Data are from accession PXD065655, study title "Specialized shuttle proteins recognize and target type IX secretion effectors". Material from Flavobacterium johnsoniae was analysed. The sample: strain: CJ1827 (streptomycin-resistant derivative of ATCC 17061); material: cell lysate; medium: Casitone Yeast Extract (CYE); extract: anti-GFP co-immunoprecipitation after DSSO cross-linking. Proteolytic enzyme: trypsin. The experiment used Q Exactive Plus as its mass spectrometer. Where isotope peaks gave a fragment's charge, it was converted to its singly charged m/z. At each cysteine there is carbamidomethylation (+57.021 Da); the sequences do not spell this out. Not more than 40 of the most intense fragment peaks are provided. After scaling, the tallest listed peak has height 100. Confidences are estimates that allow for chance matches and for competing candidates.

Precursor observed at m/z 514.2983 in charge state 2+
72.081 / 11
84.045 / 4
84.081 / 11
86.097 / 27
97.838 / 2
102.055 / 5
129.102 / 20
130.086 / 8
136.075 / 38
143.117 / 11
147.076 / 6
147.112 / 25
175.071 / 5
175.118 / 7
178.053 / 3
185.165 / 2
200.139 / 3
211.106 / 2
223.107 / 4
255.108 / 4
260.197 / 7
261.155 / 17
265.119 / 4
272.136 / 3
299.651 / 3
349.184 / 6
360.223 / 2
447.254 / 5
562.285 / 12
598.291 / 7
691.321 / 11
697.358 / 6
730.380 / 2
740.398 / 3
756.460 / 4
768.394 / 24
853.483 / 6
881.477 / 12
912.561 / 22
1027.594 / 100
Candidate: DRPTQVALK
Confidence: low
Competing matches: DRPTQVAIK (low)
The I/L forms fit the peaks equally well.
Precursor neutral mass: 1026.582 Da
Annotation for the leading candidate:
  147.112 y1
  260.197 y2
  756.460 y7
  912.561 y8
  272.136 b2
  598.291 b5
  299.651 b5++
  697.358 b6
  349.184 b6++
  768.394 b7
  881.477 b8
  129.102 y1-H2O
  130.086 y1-NH3
  255.108 b2-NH3
  740.398 a7
  853.483 a8
  1027.594 parent
  72.081 imm. V
  84.045 imm. Q-NH3
  84.081 imm. K-NH3
  86.097 imm. L/I